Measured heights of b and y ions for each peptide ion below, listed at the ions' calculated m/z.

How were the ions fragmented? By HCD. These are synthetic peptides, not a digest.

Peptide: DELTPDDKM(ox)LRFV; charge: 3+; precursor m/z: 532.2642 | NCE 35
Mz 118.086 Int 2 [y1]
Mz 245.077 Int 56 [b2]
Mz 265.155 Int 4 [y2]
Mz 358.161 Int 5 [b3]
Mz 405.239 Int 5 [y6^2]
Mz 421.256 Int 6 [y3]
Mz 459.209 Int 4 [b4]
Mz 462.752 Int 16 [y7^2]
Mz 520.266 Int 10 [y8^2]
Mz 534.340 Int 9 [y4]
Mz 568.792 Int 100 [y9^2]
Mz 619.316 Int 31 [y10^2]
Mz 675.858 Int 6 [y11^2]
Mz 681.375 Int 10 [y5]
Mz 809.470 Int 5 [y6]
Mz 924.497 Int 7 [y7]
Mz 1039.524 Int 7 [y8]
Mz 1136.577 Int 10 [y9]

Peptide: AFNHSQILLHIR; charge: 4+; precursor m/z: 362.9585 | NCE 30
Mz 175.119 Int 33 [y1]
Mz 213.135 Int 32 [y3^2]
Mz 219.113 Int 4 [b2]
Mz 269.677 Int 10 [y4^2]
Mz 288.203 Int 32 [y2]
Mz 326.219 Int 6 [y5^2]
Mz 333.156 Int 2 [b3]
Mz 372.893 Int 7 [y9^3]
Mz 382.761 Int 3 [y6^2]
Mz 410.907 Int 4 [y10^3]
Mz 425.262 Int 90 [y3]
Mz 459.930 Int 1 [y11^3]
Mz 490.306 Int 4 [y8^2]
Mz 538.346 Int 100 [y4]
Mz 558.835 Int 6 [y9^2]
Mz 651.430 Int 49 [y5]
Mz 685.305 Int 1 [b6]
Mz 764.514 Int 13 [y6]
Mz 892.573 Int 5 [y7]
Mz 979.605 Int 9 [y8]

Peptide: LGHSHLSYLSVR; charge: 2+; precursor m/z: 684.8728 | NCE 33
Mz 175.119 Int 37 [y1]
Mz 274.187 Int 5 [y2]
Mz 308.172 Int 72 [b3]
Mz 361.219 Int 17 [y3]
Mz 395.204 Int 33 [b4]
Mz 448.225 Int 2 [b8^2]
Mz 474.303 Int 12 [y4]
Mz 487.775 Int 17 [y8^2]
Mz 504.767 Int 3 [b9^2]
Mz 531.291 Int 21 [y9^2]
Mz 532.263 Int 21 [b5]
Mz 548.283 Int 2 [b10^2]
Mz 599.820 Int 67 [y10^2]
Mz 628.331 Int 44 [y11^2]
Mz 637.367 Int 19 [y5]
Mz 645.347 Int 22 [b6]
Mz 724.399 Int 99 [y6]
Mz 732.379 Int 5 [b7]
Mz 837.483 Int 86 [y7]
Mz 895.442 Int 5 [b8]
Mz 974.542 Int 100 [y8]
Mz 1008.526 Int 4 [b9]
Mz 1061.574 Int 100 [y9]
Mz 1095.558 Int 3 [b10]
Mz 1198.633 Int 2 [y10]
Mz 1255.654 Int 1 [y11]

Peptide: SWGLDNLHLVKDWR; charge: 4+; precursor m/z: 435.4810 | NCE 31
Mz 175.119 Int 5 [y1]
Mz 238.616 Int 1 [y3^2]
Mz 274.119 Int 19 [b2]
Mz 302.664 Int 3 [y4^2]
Mz 318.515 Int 2 [y7^3]
Mz 331.140 Int 2 [b3]
Mz 352.198 Int 2 [y5^2]
Mz 356.210 Int 1 [y8^3]
Mz 361.198 Int 100 [y2]
Mz 394.224 Int 1 [y9^3]
Mz 408.740 Int 4 [y6^2]
Mz 432.567 Int 3 [y10^3]
Mz 462.222 Int 1 [b8^2]
Mz 470.261 Int 5 [y11^3]
Mz 476.225 Int 10 [y3]
Mz 477.269 Int 20 [y7^2]
Mz 489.269 Int 3 [y12^3]
Mz 533.811 Int 7 [y8^2]
Mz 590.833 Int 15 [y9^2]
Mz 604.320 Int 13 [y4]
Mz 648.346 Int 69 [y10^2]
Mz 703.389 Int 17 [y5]
Mz 704.888 Int 1 [y11^2]
Mz 733.399 Int 4 [y12^2]
Mz 816.473 Int 17 [y6]
Mz 953.532 Int 8 [y7]
Mz 1066.616 Int 1 [y8]

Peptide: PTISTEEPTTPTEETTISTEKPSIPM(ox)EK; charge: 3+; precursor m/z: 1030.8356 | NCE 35
Mz 147.113 Int 5 [y1]
Mz 199.108 Int 81 [b2]
Mz 276.155 Int 8 [y2]
Mz 312.192 Int 16 [b3]
Mz 399.224 Int 13 [b4]
Mz 423.191 Int 8 [y3]
Mz 520.244 Int 100 [y4]
Mz 629.314 Int 7 [b6]
Mz 633.328 Int 5 [y5]
Mz 758.357 Int 18 [b7]
Mz 817.412 Int 31 [y7]
Mz 855.409 Int 3 [b8]
Mz 945.507 Int 8 [y8]
Mz 956.457 Int 3 [b9]
Mz 1017.501 Int 5 [y18^2]
Mz 1057.505 Int 8 [b10]
Mz 1175.598 Int 3 [y10]
Mz 1262.630 Int 11 [y11]
Mz 1375.714 Int 3 [y12]

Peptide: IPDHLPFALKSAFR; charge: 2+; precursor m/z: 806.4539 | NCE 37
Mz 175.119 Int 7 [y1]
Mz 211.144 Int 2 [b2]
Mz 322.187 Int 1 [y2]
Mz 326.171 Int 2 [b3]
Mz 393.224 Int 1 [y3]
Mz 463.230 Int 21 [b4]
Mz 470.274 Int 1 [y8^2]
Mz 480.257 Int 3 [y4]
Mz 518.801 Int 2 [y9^2]
Mz 575.343 Int 1 [y10^2]
Mz 576.314 Int 4 [b5]
Mz 608.352 Int 3 [y5]
Mz 643.872 Int 1 [y11^2]
Mz 721.436 Int 3 [y6]
Mz 749.912 Int 2 [y13^2]
Mz 792.473 Int 3 [y7]
Mz 891.472 Int 1 [b8]
Mz 939.541 Int 3 [y8]
Mz 1036.594 Int 100 [y9]
Mz 1132.651 Int 1 [b10]
Mz 1149.678 Int 11 [y10]
Mz 1286.737 Int 4 [y11]
Mz 1401.764 Int 4 [y12]
Mz 1498.817 Int 1 [y13]

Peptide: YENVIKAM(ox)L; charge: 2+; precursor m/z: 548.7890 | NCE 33
Mz 132.102 Int 12 [y1]
Mz 279.137 Int 18 [y2]
Mz 293.113 Int 93 [b2]
Mz 350.174 Int 19 [y3]
Mz 407.156 Int 48 [b3]
Mz 478.269 Int 86 [y4]
Mz 506.225 Int 11 [b4]
Mz 591.353 Int 100 [y5]
Mz 690.422 Int 26 [y6]
Mz 804.465 Int 56 [y7]
Mz 933.507 Int 13 [y8]
Mz 965.476 Int 5 [b8]

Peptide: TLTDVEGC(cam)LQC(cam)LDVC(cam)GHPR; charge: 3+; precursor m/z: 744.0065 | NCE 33
Mz 175.119 Int 19 [y1]
Mz 215.139 Int 100 [b2]
Mz 272.172 Int 91 [y2]
Mz 313.645 Int 5 [y5^2]
Mz 316.187 Int 10 [b3]
Mz 409.231 Int 12 [y3]
Mz 431.214 Int 14 [b4]
Mz 466.252 Int 28 [y4]
Mz 530.282 Int 6 [b5]
Mz 557.250 Int 6 [y9^2]
Mz 621.279 Int 5 [y10^2]
Mz 626.283 Int 49 [y5]
Mz 677.821 Int 7 [y11^2]
Mz 725.351 Int 47 [y6]
Mz 757.837 Int 5 [y12^2]
Mz 786.347 Int 26 [y13^2]
Mz 840.378 Int 57 [y7]
Mz 850.869 Int 14 [y14^2]
Mz 900.403 Int 12 [y15^2]
Mz 953.462 Int 36 [y8]
Mz 957.916 Int 6 [y16^2]
Mz 1008.440 Int 19 [y17^2]
Mz 1113.493 Int 59 [y9]
Mz 1241.551 Int 34 [y10]
Mz 1354.635 Int 17 [y11]
Mz 1514.666 Int 4 [y12]
Mz 1571.688 Int 8 [y13]

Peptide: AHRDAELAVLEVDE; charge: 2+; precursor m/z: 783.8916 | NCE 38
Mz 148.060 Int 16 [y1]
Mz 209.103 Int 3 [b2]
Mz 263.087 Int 27 [y2]
Mz 362.156 Int 3 [y3]
Mz 365.204 Int 3 [b3]
Mz 397.201 Int 42 [b7^2]
Mz 432.720 Int 100 [b8^2]
Mz 480.231 Int 4 [b4]
Mz 482.254 Int 40 [b9^2]
Mz 491.198 Int 1 [y4]
Mz 538.796 Int 5 [b10^2]
Mz 551.268 Int 1 [b5]
Mz 603.317 Int 3 [b11^2]
Mz 680.311 Int 24 [b6]
Mz 793.395 Int 17 [b7]
Mz 864.432 Int 74 [b8]
Mz 963.501 Int 53 [b9]
Mz 1016.515 Int 1 [y9]
Mz 1076.585 Int 11 [b10]
Mz 1205.627 Int 17 [b11]

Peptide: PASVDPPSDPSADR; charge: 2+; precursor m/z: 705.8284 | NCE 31
Mz 169.097 Int 16 [b2]
Mz 175.119 Int 4 [y1]
Mz 256.129 Int 18 [b3]
Mz 290.146 Int 1 [y2]
Mz 355.198 Int 7 [b4]
Mz 361.183 Int 1 [y3]
Mz 422.693 Int 2 [y8^2]
Mz 470.225 Int 56 [b5]
Mz 471.220 Int 44 [y9^2]
Mz 528.733 Int 2 [y10^2]
Mz 545.268 Int 42 [y5]
Mz 567.277 Int 2 [b6]
Mz 657.302 Int 1 [y13^2]
Mz 660.295 Int 2 [y6]
Mz 747.327 Int 2 [y7]
Mz 751.362 Int 1 [b8]
Mz 844.380 Int 12 [y8]
Mz 866.389 Int 3 [b9]
Mz 941.432 Int 100 [y9]
Mz 1056.459 Int 12 [y10]
Mz 1155.528 Int 2 [y11]
Mz 1236.538 Int 1 [b13]
Mz 1242.560 Int 6 [y12]
Mz 1313.597 Int 2 [y13]

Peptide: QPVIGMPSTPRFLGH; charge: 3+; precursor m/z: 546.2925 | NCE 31
Mz 156.077 Int 29 [y1]
Mz 213.098 Int 7 [y2]
Mz 226.119 Int 1 [b2]
Mz 325.187 Int 2 [b3]
Mz 326.182 Int 1 [y3]
Mz 363.706 Int 3 [y6^2]
Mz 414.230 Int 3 [y7^2]
Mz 457.746 Int 1 [y8^2]
Mz 473.251 Int 1 [y4]
Mz 506.272 Int 100 [y9^2]
Mz 571.792 Int 7 [y10^2]
Mz 600.303 Int 21 [y11^2]
Mz 629.352 Int 1 [y5]
Mz 656.845 Int 8 [y12^2]
Mz 706.379 Int 3 [y13^2]
Mz 723.386 Int 1 [b7]
Mz 726.405 Int 12 [y6]
Mz 741.400 Int 3 [b14^2]
Mz 827.452 Int 4 [y7]
Mz 914.484 Int 5 [y8]
Mz 1011.537 Int 14 [y9]
Mz 1199.599 Int 1 [y11]